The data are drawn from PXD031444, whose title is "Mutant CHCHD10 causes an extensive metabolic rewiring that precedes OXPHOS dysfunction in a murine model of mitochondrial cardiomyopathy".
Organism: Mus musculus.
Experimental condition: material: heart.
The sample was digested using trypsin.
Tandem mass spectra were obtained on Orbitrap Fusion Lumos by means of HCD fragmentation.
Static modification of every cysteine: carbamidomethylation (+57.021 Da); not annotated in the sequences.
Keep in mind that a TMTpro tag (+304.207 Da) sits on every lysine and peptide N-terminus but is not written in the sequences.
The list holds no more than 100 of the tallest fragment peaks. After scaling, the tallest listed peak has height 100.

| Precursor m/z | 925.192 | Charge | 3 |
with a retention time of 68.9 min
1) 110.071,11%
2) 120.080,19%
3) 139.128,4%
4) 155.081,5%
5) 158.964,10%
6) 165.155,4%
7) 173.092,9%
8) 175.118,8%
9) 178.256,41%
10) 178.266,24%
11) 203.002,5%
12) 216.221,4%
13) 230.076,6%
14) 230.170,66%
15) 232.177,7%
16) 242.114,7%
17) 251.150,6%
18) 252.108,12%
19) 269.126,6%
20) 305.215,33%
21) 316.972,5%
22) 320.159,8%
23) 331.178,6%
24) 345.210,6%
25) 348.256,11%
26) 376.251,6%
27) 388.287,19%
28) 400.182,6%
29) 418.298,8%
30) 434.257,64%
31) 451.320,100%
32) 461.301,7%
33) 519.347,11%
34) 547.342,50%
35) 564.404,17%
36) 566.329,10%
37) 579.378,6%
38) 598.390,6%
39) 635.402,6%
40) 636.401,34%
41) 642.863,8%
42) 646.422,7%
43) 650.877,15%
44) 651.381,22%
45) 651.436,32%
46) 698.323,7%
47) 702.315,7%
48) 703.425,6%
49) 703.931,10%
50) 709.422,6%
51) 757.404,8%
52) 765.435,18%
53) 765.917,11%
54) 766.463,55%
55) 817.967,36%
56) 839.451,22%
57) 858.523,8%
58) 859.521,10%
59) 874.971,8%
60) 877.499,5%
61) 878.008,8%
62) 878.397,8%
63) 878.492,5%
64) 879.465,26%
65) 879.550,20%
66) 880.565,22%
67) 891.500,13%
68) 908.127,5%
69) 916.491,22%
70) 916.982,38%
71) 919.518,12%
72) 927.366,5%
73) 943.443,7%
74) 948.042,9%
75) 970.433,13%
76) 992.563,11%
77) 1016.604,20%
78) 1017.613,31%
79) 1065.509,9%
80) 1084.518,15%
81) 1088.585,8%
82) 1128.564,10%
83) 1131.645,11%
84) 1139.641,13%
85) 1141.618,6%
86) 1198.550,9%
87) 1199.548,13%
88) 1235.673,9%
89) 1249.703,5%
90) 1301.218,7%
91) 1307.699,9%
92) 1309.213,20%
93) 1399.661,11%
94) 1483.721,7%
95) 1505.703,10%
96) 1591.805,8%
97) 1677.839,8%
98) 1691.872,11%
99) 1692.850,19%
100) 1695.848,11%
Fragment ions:
| m/z | ion |
|---|---|
| 451.320 | y1+ +K |
| 579.378 | y2+ +Q |
| 636.401 | y3+ +G |
| 765.435 | y4+ +E |
| 992.563 | y6+ +IN |
| 1139.641 | y7+ +F |
| 1483.721 | y10+ +DND |
| 434.257 | b1+ +E |
| 547.342 | b2+ +L |
| 858.523 | b5+ +PTL |
| 703.425 | b7++ +KD |
| 817.967 | b9++ +ND |
| 891.500 | b10++ +F |
| 948.042 | b11++ +I |
| 519.347 | a2+ |
| 919.518 | precursor-NH3+++ |
| 859.521 | internal PTLKD |
| 120.080 | imm(F) |
| 305.215 | intact tag |
Best match: ELPTLKDNDFINEGQK, probability 99%
Mods: only the fixed ones | Elemental formula: C105[13C]21H204N24[15N]6O38 | Calculated mass: 2772.5479 Da | Matched intensity: 31% | From protein: Phosphatidylinositol 5-phosphate 4-kinase type-2 alpha (Pip4k2a, O70172) | Species: Mus musculus | Order not shown by the fragments: P3-L5, N8-D9